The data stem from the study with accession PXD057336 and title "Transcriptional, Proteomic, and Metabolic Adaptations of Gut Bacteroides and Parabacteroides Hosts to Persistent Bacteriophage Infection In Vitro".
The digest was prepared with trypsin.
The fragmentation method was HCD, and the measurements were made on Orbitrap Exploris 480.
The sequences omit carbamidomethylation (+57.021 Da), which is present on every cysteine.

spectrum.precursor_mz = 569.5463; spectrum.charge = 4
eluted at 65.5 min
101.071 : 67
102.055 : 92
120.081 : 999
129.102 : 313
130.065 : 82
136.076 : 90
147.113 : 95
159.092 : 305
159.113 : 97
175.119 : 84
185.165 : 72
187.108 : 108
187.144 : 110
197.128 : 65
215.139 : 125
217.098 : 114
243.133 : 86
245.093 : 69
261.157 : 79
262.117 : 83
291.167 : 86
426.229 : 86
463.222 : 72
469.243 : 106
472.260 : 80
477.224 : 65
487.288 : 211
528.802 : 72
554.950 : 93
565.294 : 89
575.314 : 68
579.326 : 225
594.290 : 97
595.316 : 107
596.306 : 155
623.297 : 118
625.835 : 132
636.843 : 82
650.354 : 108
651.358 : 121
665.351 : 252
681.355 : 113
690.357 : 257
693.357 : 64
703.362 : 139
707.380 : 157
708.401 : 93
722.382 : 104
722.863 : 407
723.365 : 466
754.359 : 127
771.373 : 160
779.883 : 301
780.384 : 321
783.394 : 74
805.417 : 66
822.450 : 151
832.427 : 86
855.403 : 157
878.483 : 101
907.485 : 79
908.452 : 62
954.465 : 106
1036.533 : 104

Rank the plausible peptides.
QLKQDPWETIEEKYPVGSK
P(correct): 99%

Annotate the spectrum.
y1-H2O = 129.10; immonium W = 159.09; y12^2 = 690.36; y5 = 487.29; b5-NH3 = 596.31; y11^2 = 625.84; b17^3 = 681.36; y6 = 650.35; y4-NH3^2 = 187.11; b5-H2O = 595.32; int. KQDP = 469.24; y9 = 1036.53; y1 = 147.11; y14^3 = 554.95; immonium E = 102.06; immonium Y = 136.08; p-NH3^4 = 565.29; y3 = 291.17; y8 = 907.49; y13^2 = 783.39; y10^2 = 575.31; a1 = 101.07; b6-NH3 = 693.36

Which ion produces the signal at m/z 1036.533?
m/z 1036.533 is labelled y9, which refers to the last 9 residues (EEKYPVGSK), charge 1+.

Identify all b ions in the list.
b17.